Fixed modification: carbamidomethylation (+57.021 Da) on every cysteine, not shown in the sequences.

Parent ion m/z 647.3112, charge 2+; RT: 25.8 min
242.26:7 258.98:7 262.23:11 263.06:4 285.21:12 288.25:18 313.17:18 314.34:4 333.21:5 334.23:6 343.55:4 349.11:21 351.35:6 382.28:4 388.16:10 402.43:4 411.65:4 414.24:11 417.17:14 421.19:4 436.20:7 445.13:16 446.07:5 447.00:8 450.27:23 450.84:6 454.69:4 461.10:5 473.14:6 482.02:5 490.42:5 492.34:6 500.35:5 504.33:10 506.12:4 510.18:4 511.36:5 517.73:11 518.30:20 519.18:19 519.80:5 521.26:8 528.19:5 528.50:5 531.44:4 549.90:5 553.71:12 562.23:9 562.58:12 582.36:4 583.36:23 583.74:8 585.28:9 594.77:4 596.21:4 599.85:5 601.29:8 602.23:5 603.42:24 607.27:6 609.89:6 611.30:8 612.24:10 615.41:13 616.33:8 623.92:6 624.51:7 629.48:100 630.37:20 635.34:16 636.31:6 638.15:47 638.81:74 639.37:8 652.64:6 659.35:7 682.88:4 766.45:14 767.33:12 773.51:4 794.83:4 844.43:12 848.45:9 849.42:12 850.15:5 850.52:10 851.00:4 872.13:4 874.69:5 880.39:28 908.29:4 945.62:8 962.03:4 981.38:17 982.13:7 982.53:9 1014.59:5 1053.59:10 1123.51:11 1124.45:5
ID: AVAATNMNATSSR
Assignment confidence: 99%
Mods: none
Calculated mass: 1292.6143 Da
Mass error: -5.0 ppm
Matched intensity: 29%
Bond coverage: 10 of 12
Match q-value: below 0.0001
Organism: Prymnesium parvum
Precursor neutral mass: 1292.608 Da
Peak assignments: 242.26 b_3; 262.23 y_2; 285.21 a_4; 313.17 b_4; 349.11 y_3; 414.24 b_5; 450.27 y_4; 504.33 y_5-NH3; 510.18 b_6-H2O; 511.36 b_6-NH3; 521.26 y_5; 528.19 b_6; 562.23 y_11²⁺; 635.34 y_6; 636.31 y_6 isotope; 638.15 precursor-H2O²⁺; 659.35 b_7; 766.45 y_7; 773.51 b_8; 844.43 b_9; 880.39 y_8; 981.38 y_9; 1123.51 y_11; 1124.45 y_11 isotope

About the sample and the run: The sample was obtained from Prymnesium parvum. Sample details: strain: 12B1; material: lyophilized cell pellet; extract: tryptic peptides (urea/SDS lysate). Digested with trypsin. The peptide ions were fragmented by CID; the mass spectrometer was Orbitrap Fusion. Fragments were measured at unit resolution, so match them within 0.5 m/z.